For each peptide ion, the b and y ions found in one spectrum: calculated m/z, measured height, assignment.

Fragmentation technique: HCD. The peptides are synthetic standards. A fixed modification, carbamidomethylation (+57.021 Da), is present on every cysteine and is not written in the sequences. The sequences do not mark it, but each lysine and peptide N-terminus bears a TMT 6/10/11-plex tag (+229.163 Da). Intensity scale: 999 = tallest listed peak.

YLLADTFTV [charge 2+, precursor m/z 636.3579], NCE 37
    pk 1053.582 60 b_7
    pk 906.513 519 b_6
    pk 805.466 999 b_5
    pk 690.439 400 b_4
    pk 619.402 609 b_3
    pk 506.318 400 b_2
    pk 393.234 210 b_1
    pk 219.134 450 y_2
    pk 118.086 50 y_1

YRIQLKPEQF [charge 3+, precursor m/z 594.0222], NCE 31
    pk 630.913 999 b_6 2+
    pk 520.240 999 y_4

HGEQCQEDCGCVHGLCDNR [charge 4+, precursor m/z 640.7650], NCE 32
    pk 1187.504 30 y_10
    pk 1130.483 20 y_9
    pk 970.452 90 y_8
    pk 940.351 170 y_15 2+
    pk 871.384 420 y_7
    pk 860.335 200 y_14 2+
    pk 841.382 180 b_5
    pk 796.306 719 y_13 2+
    pk 734.325 669 y_6
    pk 731.785 849 y_12 2+
    pk 715.785 20 b_10 2+
    pk 681.352 739 b_4
    pk 677.304 100 y_5
    pk 674.271 559 y_11 2+
    pk 666.280 50 b_15 3+
    pk 627.236 100 y_15 3+
    pk 607.259 130 b_8 2+
    pk 594.256 300 y_10 2+
    pk 573.893 30 y_14 3+
    pk 565.745 70 y_9 2+
    pk 564.219 190 y_4
    pk 553.293 819 b_3
    pk 549.745 220 b_7 2+
    pk 485.730 200 y_8 2+
    pk 485.224 370 b_6 2+
    pk 449.850 30 y_11 3+
    pk 436.196 230 y_7 2+
    pk 424.251 140 b_2
    pk 421.195 519 b_5 2+
    pk 404.189 60 y_3
    pk 367.229 280 b_1
    pk 341.180 999 b_4 2+
    pk 289.162 939 y_2
    pk 277.150 350 b_3 2+
    pk 212.629 40 b_2 2+
    pk 184.118 50 b_1 2+
    pk 175.119 70 y_1

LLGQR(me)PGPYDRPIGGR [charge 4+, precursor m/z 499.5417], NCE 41
    pk 1184.617 40 y_11
    pk 797.457 40 b_12 2+
    pk 670.880 360 b_10 2+
    pk 655.400 70 y_6
    pk 641.418 210 b_4
    pk 613.366 60 b_9 2+
    pk 607.683 90 b_15 3+
    pk 592.812 829 y_11 2+
    pk 588.675 20 b_14 3+
    pk 569.668 10 b_13 3+
    pk 551.638 70 y_15 3+
    pk 544.286 340 y_10 2+
    pk 531.835 20 b_8 2+
    pk 515.775 190 y_9 2+
    pk 513.943 60 y_14 3+
    pk 513.360 260 b_3
    pk 499.623 90 b_11 3+
    pk 499.299 999 y_5
    pk 483.308 500 b_7 2+
    pk 467.249 70 y_8 2+
    pk 456.338 310 b_2
    pk 452.249 20 y_12 3+
    pk 406.271 150 b_5 2+
    pk 402.246 230 y_4
    pk 395.544 30 y_11 3+
    pk 385.717 30 y_7 2+
    pk 344.186 20 y_9 3+
    pk 343.254 470 b_1
    pk 328.204 539 y_6 2+
    pk 289.162 380 y_3
    pk 250.153 110 y_5 2+
    pk 232.140 30 y_2
    pk 175.119 230 y_1

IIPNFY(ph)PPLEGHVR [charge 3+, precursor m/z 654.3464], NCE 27
    pk 1147.530 30 y_9
    pk 1057.532 240 b_6
    pk 904.500 380 y_8
    pk 893.960 10 b_13 2+
    pk 814.502 170 b_5
    pk 807.447 140 y_7
    pk 753.350 20 y_12 2+
    pk 710.394 20 y_6
    pk 667.434 240 b_4
    pk 647.803 20 y_10 2+
    pk 597.310 50 y_5
    pk 574.268 30 y_9 2+
    pk 468.268 40 y_4
    pk 456.338 230 b_2
    pk 452.754 999 y_8 2+
    pk 404.227 40 y_7 2+
    pk 343.254 20 b_1
    pk 175.119 20 y_1

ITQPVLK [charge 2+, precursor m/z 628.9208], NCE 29
    pk 914.587 624 y_6
    pk 881.566 125 b_6
    pk 813.540 125 y_5
    pk 685.481 999 y_4
    pk 572.361 749 b_3
    pk 489.360 125 y_2
    pk 444.302 250 b_2
    pk 376.276 250 y_1
    pk 343.254 500 b_1

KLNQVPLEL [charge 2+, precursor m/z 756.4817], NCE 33
    pk 1041.682 310 b_5
    pk 942.614 140 b_4
    pk 814.555 30 b_3
    pk 700.512 10 b_2
    pk 690.934 360 b_8 2+
    pk 626.413 270 b_7 2+
    pk 587.428 30 b_1
    pk 569.871 70 b_6 2+
    pk 521.345 999 b_5 2+
    pk 471.810 470 b_4 2+
    pk 471.281 310 y_4
    pk 374.229 20 y_3
    pk 261.145 40 y_2

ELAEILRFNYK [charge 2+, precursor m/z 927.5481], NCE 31
    pk 1495.883 280 y_10
    pk 1478.820 280 b_10
    pk 1382.799 210 y_9
    pk 1315.757 160 b_9
    pk 1311.762 190 y_8
    pk 1182.720 220 y_7
    pk 1069.636 160 y_6
    pk 1054.646 190 b_7
    pk 956.552 150 y_5
    pk 898.545 150 b_6
    pk 800.450 360 y_4
    pk 785.461 230 b_5
    pk 748.445 999 y_10 2+
    pk 739.914 270 b_10 2+
    pk 691.903 60 y_9 2+
    pk 672.377 480 b_4
    pk 653.382 130 y_3
    pk 591.863 320 y_7 2+
    pk 543.334 180 b_3
    pk 539.339 170 y_2
    pk 472.297 330 b_2
    pk 376.276 689 y_1
    pk 359.213 500 b_1